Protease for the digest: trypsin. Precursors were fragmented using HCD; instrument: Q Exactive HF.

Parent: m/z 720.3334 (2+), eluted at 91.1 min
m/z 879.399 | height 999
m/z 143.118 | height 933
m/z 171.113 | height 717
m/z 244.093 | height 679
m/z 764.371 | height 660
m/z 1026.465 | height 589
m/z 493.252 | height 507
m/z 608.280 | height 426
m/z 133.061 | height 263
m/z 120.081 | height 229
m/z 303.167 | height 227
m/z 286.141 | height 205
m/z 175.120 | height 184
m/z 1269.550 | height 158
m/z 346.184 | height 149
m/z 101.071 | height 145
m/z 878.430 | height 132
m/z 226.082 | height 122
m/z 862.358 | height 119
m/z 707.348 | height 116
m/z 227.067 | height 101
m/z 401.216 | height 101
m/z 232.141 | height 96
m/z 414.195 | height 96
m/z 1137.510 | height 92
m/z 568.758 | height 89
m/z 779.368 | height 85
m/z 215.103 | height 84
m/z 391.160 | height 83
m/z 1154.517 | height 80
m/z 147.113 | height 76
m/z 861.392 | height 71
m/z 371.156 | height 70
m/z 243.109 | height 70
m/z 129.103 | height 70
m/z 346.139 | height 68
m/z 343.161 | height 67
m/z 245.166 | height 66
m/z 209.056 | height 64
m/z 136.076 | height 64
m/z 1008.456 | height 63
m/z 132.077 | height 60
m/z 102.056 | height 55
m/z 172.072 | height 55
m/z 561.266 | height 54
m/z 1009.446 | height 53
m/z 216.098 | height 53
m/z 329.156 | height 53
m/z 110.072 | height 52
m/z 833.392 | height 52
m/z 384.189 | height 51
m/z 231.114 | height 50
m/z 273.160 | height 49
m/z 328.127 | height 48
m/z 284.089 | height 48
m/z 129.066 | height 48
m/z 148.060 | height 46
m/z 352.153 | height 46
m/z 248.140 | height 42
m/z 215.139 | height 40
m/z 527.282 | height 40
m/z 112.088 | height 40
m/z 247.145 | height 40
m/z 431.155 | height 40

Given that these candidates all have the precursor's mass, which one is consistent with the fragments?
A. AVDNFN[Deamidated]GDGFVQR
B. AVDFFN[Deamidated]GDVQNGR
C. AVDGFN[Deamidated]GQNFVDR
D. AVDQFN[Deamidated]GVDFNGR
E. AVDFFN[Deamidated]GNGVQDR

D fits best.

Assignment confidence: 99%
What each peak is: immonium Q = 101.07; immonium R-NH3 = 112.09; immonium F = 120.08; a2 = 143.12; b2 = 171.11; int(NG) = 172.07; y1 = 175.12; int(VD) = 215.10; int(DQ-CO) = 216.10; y2 = 232.14; int(DQ) = 244.09; b3 = 286.14; y3-NH3 = 329.16; int(VDQ) = 343.16; y3 = 346.18; int(DQF) = 391.16; b4 = 414.20; y4 = 493.25; b5 = 561.27; y10-H2O^2 = 568.76; y5 = 608.28; y6 = 707.35; y7 = 764.37; y8-H2O = 861.39; y8 = 879.40; y9-H2O = 1008.46; y9-NH3 = 1009.45; y9 = 1026.47; y10 = 1154.52; y11 = 1269.55